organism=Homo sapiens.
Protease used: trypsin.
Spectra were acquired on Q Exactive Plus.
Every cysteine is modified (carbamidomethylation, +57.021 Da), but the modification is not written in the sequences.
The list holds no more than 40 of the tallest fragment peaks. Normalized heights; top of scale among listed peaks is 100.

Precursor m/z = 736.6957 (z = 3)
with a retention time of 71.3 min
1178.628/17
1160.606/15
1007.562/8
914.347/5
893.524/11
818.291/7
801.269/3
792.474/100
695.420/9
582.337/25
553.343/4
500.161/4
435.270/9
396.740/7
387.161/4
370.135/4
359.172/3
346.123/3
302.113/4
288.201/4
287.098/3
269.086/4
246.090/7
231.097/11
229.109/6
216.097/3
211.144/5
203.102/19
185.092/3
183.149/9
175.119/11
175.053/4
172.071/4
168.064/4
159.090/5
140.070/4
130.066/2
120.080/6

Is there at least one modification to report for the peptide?
Modifications to report: none.

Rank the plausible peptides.
#1 TEDGNWDLVGNNTPIFFIR	secure, 99%

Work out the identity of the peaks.
792.474 is y6, 582.337 is y4, 203.102 is a2, 1178.628 is y10, 1160.606 is y10-H2O, 175.119 is y1, 893.524 is y7, 231.097 is b2, 695.420 is y5, 183.149 is int(PI-CO), 435.270 is y3, 1007.562 is y8, 396.740 is y6^2+, 818.291 is b7, 120.080 is F immonium, 159.090 is W immonium, 914.347 is b8-NH3, 211.144 is int(PI), 500.161 is b5-NH3, 288.201 is y2, 172.071 is int(GN), 387.161 is int(GNNT), 302.113 is int(WD), 801.269 is b7-NH3, 346.123 is b3, 216.097 is int(NT), 287.098 is int(DGN)

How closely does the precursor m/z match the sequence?
The calculated m/z comes out at 736.6955, for an error of +0.2 ppm.